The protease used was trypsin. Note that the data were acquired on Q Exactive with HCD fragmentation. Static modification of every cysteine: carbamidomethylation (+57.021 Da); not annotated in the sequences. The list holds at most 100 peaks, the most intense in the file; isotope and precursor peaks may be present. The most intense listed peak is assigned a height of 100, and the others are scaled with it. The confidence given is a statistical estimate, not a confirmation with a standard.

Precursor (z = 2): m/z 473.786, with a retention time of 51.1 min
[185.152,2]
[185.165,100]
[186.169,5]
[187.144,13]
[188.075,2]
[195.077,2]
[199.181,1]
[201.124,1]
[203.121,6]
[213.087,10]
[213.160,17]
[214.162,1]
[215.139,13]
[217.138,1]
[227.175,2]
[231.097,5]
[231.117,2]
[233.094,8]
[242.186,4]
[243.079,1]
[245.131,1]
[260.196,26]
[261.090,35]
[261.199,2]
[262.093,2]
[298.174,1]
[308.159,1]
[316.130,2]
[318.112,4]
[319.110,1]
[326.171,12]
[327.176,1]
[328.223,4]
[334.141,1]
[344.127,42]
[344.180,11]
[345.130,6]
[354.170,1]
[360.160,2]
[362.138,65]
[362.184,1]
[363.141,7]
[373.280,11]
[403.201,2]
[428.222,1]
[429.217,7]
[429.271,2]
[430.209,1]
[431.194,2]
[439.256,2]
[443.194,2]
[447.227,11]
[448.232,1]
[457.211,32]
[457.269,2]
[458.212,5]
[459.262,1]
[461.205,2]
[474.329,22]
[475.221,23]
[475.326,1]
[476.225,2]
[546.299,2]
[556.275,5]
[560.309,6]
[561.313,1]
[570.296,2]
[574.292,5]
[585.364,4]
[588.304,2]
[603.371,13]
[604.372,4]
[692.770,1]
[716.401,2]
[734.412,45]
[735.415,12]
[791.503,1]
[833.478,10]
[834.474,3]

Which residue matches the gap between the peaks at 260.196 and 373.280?
Delta = 113.084; match: leucine or isoleucine (L/I) (residue mass 113.084).

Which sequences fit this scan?
#1 LVMETLIK, high, 99%

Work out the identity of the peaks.
a2 (185.165), internal MET (362.138), y6 (734.412), internal MET-H2O (344.127), internal ME (261.090), y2 (260.196), internal METL (475.221), b2 (213.160), y5 (603.371), internal TL (215.139), internal TL-CO (187.144), internal ETL-H2O (326.171), y6 13C (735.415), y3 (373.280), internal ETL (344.180), y7 (833.478), internal ET-H2O (213.087), internal ME-CO (233.094), internal MET 13C (363.141), internal MET-H2O 13C (345.130), internal VM-CO (203.121), a2 13C (186.169), b5 (574.292), b5-H2O (556.275), internal ET (231.097), y5-H2O (585.364), y2-H2O (242.186), y5 13C (604.372), internal TLI (328.223), y7 13C (834.474), internal VMET (461.205), internal LI (227.175), internal METL 13C (476.225), a5 (546.299), internal VME (360.160), internal VM (231.117), internal ME 13C (262.093), y2 13C (261.199), y6-H2O (716.401), internal LI-CO (199.181), internal ETL-H2O 13C (327.176), internal ME-H2O (243.079), b2 13C (214.162)

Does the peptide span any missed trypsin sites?
No.

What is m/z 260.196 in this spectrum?
You are looking at y2 at m/z 260.196, which corresponds to the last 2 residues (IK), charge 1+.

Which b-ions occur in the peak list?
b2 and b5.

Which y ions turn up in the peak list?
y2, y3, y5, y6 and y7.